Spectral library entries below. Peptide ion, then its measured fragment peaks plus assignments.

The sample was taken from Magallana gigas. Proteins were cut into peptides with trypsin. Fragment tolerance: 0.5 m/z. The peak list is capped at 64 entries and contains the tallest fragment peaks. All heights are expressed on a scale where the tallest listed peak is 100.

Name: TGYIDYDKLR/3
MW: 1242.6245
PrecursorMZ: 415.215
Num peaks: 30
131.1 2
136.1 3 imm Y
159.1 6 b2
277.1 2
322.3 3 b3
347.9 12 y5++
362.7 4 y8+++
381.5 1
394.6 1
397.2 2
398.3 1
399.3 1
403.4 1
405.6 8 y6++
406.4 7
409.4 15 precursor-H2O+++
410.1 2
461.9 34 y7++
462.8 3
496.7 2
543.4 100 y8++
544.2 13
545.0 1
550.2 2 b5
571.9 54 y9++
572.8 7
609.3 2
610.3 4
611.3 3
644.5 1
Confidence in the match: very high

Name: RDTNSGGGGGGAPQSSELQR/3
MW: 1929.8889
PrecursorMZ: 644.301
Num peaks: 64
244.2 7
362.4 12
424.3 8
450.4 6
458.9 15 b11++
463.6 6
464.4 6
472.9 86 y8++
474.0 6
476.9 6
480.2 6
485.5 34 b12-H2O++
486.3 6
494.3 37 b12++
508.4 5
536.8 6 y10++
559.9 17
580.4 6
583.9 6
586.1 19
587.0 5
591.9 19
595.1 7
599.3 5
600.3 11
606.1 11
607.0 9
609.1 39
609.9 9
611.0 5
612.0 9
614.1 5
615.3 7
616.6 9
617.5 7
622.5 7 y13++
625.5 12
626.4 100
627.4 26
628.4 6
631.7 6
632.4 11 y5
633.0 14
634.5 31
635.5 32
636.4 10
637.5 5
719.4 6 y6
723.4 6
731.5 8
737.1 9
754.0 6
780.6 25
810.4 7
811.4 5
836.8 8
837.4 7
878.7 7
887.6 16
916.4 5 b11
944.5 44 y8
945.5 17 y8 isotope
987.4 28 b12
988.4 11 b12 isotope
Confidence in the match: very high

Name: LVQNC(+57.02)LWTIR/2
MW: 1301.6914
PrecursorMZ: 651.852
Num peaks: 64
288.3 6 y2
341.3 6 b3
389.4 40 y3
390.3 7 y3 isotope
410.2 9
423.3 7
520.9 6
537.0 39 y8-H2O++
538.9 100
545.9 77 y8++
575.4 35 y4
576.4 7 y4 isotope
589.3 7
595.5 25 y9++
600.3 5
615.4 9 b5
619.4 6
620.4 5
622.1 6
624.2 5
625.1 9
630.6 5
633.6 10
634.4 16
636.1 5
639.6 16
640.5 9
641.7 9
642.7 34 precursor-H2O++
643.5 34
688.5 16 y5
696.5 6
711.4 7 b6-NH3
717.3 8
728.3 10 b6
729.4 5 b6 isotope
731.9 23
733.0 6
761.2 6
763.4 5
771.7 6
776.4 5
777.5 12
780.5 13
781.4 6
798.2 8
800.3 5
830.4 6 y6-H2O
834.4 10
835.1 6
848.4 11 y6
849.5 6 y6 isotope
851.8 6
852.5 5
893.5 6
897.4 7 b7-NH3
914.5 17 b7
915.5 6 b7 isotope
962.5 26 y7
963.5 9 y7 isotope
1042.5 6
1076.6 6
1090.5 19 y8
1091.5 8 y8 isotope
Confidence in the match: very high

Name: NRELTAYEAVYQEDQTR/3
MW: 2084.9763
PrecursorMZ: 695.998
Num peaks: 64
276.3 15
379.9 16
404.2 17 y3
424.8 16 b7++
461.1 11
461.9 13
470.4 44 y7++
489.4 19 b8++
509.8 11
516.0 20
519.3 45 y4
520.2 26
524.8 99 b9++
560.3 26
565.4 45 b10-H2O++
574.2 100 b10++
574.8 46
611.2 23
618.9 41
620.1 14
630.3 12
642.2 19
647.0 27 b11-H2O++
648.2 77 y5
649.4 24 y5 isotope
655.9 91 b11++
678.3 16
684.2 59
685.2 21
686.4 13
687.4 17
711.1 14
719.7 14 b12++
720.4 31
749.4 43
758.5 19
759.5 13
776.3 73 y6
777.4 19 y6 isotope
784.6 56 b13++
785.4 17
790.9 20
792.0 34
809.2 12
842.2 29 b14++
843.0 15
848.5 20 b7
850.6 39
883.1 11
906.1 68 b15++
906.9 27
921.4 19 y7-H2O
922.4 20 y7-NH3
939.3 90 y7
940.3 44 y7 isotope
941.4 13
947.6 15 b16-H2O++
956.6 63 b16++
957.5 23
1038.4 14 y8
1048.4 47 b9
1049.4 13 b9 isotope
1147.5 39 b10
1148.5 34 b10 isotope
Confidence in the match: very high

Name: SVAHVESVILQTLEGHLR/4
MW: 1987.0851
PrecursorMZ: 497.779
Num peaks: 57
159.1 3 a2
187.1 3 b2
302.3 1
312.4 1
356.4 3
357.4 2
362.9 1
382.4 2
387.6 2
388.5 1
391.5 6
394.2 11 y10+++
396.5 4
405.4 5 b8++
413.5 4 y7++
427.3 2
428.3 1
447.9 2
452.8 2
453.5 1
454.3 2
459.9 1
462.0 7 b9++
468.6 7
469.5 2
470.4 2
477.5 11 y8++
478.4 2
480.3 2
481.3 1
488.9 3
518.5 2
525.1 2
534.0 31 y9++
534.9 3
541.4 2
567.3 2
581.6 2
590.6 30 y10++
591.4 4
595.7 7
601.7 100 y16+++
611.4 1
623.3 1
638.4 2
639.7 2
640.5 1
683.6 5 y12++
692.4 1
710.4 2
711.4 1
791.5 2
797.8 1
809.4 7 b8
810.5 3 b8 isotope
922.5 3 b9
923.5 2 b9 isotope
Confidence in the match: very high